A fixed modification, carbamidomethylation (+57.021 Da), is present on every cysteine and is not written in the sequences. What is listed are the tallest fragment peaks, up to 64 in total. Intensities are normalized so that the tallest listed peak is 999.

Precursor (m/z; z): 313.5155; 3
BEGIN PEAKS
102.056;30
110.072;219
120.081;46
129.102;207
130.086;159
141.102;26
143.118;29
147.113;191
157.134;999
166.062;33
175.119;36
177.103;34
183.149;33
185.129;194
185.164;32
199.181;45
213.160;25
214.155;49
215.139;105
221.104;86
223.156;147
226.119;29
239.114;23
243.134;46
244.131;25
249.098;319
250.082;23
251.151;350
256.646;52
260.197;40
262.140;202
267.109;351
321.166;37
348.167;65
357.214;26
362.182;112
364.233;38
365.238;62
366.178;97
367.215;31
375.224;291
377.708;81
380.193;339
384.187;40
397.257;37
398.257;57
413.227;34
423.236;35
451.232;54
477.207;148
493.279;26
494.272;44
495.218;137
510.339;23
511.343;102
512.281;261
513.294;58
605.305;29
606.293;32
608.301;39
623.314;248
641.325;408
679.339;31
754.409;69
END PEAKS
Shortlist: {"IAIEHLDK": 0.99}
Modifications: none
Formula: C42H71N11O13
Theoretical neutral mass: 937.5233 Da
Backbone bonds with an ion: 7 of 7
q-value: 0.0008
Organism: Equus caballus
Observed mass: 937.525 Da
Ion assignments: E immonium 102.056; H immonium 110.072; y1-18 129.102; y1-17 130.086; y1 147.113; a2 157.134; b2 185.129; IE-28 internal 215.139; HL-28 internal 223.156; EH-28 internal 239.114; IE internal 243.134; y2-18 244.131; EH-18 internal 249.098; HL internal 251.151; y4(2+) 256.646; y2 262.140; EH internal 267.109; y5(2+) 321.166; y3-18 357.214; IEH-18 internal 362.182; HLD internal 366.178; y3 375.224; y6(2+) 377.708; IEH internal 380.193; y7(2+) 413.227; AIEH internal 451.232; IEHL internal 493.279; y4-18 494.272; EHLD internal 495.218; y4 512.281; y5-18 623.314; y5 641.325; y6 754.409

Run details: The material is from Equus caballus. The sample: material: embryo (conceptus). The peptides come from proteins digested with trypsin. Fragmentation: HCD; instrument: Q Exactive HF.